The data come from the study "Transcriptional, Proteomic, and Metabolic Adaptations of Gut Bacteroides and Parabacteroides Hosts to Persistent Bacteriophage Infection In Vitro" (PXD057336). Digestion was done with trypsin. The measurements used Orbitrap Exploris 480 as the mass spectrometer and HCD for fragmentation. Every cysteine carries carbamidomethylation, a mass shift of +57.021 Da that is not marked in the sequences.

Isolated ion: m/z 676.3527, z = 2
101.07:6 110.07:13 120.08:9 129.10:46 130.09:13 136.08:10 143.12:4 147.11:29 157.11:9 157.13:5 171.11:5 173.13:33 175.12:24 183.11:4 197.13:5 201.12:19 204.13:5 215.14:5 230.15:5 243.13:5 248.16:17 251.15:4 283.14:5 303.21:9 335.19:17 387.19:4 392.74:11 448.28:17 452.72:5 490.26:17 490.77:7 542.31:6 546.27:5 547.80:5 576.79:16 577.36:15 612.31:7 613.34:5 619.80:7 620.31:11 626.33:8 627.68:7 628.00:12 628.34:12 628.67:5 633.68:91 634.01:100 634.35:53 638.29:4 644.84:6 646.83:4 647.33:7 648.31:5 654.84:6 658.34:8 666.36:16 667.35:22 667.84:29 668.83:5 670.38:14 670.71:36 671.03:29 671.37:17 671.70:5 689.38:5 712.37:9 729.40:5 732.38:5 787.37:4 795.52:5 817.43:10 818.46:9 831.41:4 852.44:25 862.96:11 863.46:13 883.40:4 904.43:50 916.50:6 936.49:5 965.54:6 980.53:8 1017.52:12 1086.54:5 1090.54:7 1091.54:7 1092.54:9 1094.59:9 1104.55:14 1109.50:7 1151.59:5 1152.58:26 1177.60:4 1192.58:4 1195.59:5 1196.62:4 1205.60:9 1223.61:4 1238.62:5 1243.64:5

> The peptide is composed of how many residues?
12 residues long.

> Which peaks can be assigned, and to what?
147.11 (y1 +K), 248.16 (y2 +T), 335.19 (y3 +S), 448.28 (y4 +I), 1195.59 (y11), 732.38 (b6), 904.43 (b8 +GD), 452.72 (b8++), 1017.52 (b9 +I), 1104.55 (b10 +S), 1205.60 (b11 +T), 129.10 (y1-H2O), 130.09 (y1-NH3), 230.15 (y2-H2O), 546.27 (y5-NH3), 1177.60 (y11-H2O), 1086.54 (b10-H2O), 667.35 (p-H2O++), 667.84 (p-NH3++), 136.08 (imm(Y))

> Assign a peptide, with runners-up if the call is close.
RPAMYIGDISTK
Chance of being right: 99%
Not ruled out: nothing close
Probably co-isolated: RVGGATFQVPTEIRPDRK (3+), giving 303.21 (y2), 542.31 (b6), 689.38 (b7), 817.43 (b8), 916.50 (b9), 1243.64 (b12)